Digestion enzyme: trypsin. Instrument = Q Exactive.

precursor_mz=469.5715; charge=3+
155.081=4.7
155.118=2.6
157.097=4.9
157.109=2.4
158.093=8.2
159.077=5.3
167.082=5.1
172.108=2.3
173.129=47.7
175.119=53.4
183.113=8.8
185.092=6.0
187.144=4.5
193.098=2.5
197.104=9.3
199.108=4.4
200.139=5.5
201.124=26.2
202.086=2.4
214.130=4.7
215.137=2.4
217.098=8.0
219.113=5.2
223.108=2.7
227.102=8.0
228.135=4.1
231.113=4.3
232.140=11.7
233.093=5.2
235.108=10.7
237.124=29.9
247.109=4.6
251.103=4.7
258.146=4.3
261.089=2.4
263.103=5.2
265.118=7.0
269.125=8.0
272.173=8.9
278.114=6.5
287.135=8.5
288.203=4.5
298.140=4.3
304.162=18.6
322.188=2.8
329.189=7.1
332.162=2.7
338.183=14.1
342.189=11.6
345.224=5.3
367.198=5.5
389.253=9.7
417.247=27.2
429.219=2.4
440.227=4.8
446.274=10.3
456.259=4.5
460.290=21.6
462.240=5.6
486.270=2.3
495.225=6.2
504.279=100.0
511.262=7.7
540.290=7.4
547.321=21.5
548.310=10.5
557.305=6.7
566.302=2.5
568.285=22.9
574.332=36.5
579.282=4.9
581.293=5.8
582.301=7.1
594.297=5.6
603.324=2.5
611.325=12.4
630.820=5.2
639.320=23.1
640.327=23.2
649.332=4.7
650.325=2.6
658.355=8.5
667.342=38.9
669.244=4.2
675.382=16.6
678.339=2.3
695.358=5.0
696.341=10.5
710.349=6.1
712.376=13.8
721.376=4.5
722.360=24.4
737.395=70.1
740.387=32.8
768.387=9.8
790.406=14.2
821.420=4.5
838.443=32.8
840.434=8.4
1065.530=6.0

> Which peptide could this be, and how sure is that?
GAGRPEATYSIER
Confidence: 0.99

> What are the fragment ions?
175.119 = y1, 304.162 = y2, 417.247 = y3, 504.279 = y4, 667.342 = y5, 768.387 = y6, 1065.530 = y9, 342.189 = b4, 568.285 = b6, 639.320 = b7, 157.109 = y1-H2O, 287.135 = y2-NH3, 486.270 = y4-H2O, 649.332 = y5-H2O, 821.420 = y7-H2O, 630.820 = y11-H2O++, 722.360 = b8-H2O, 158.093 = a3, 540.290 = a6, 611.325 = a7, 298.140 = int. PEA, 440.227 = int. GRPE

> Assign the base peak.
At m/z 504.279: y4, corresponding to the last 4 residues (SIER), charge 1+.

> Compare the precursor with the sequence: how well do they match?
Since the calculated m/z is 469.5723, the error works out to -1.6 ppm.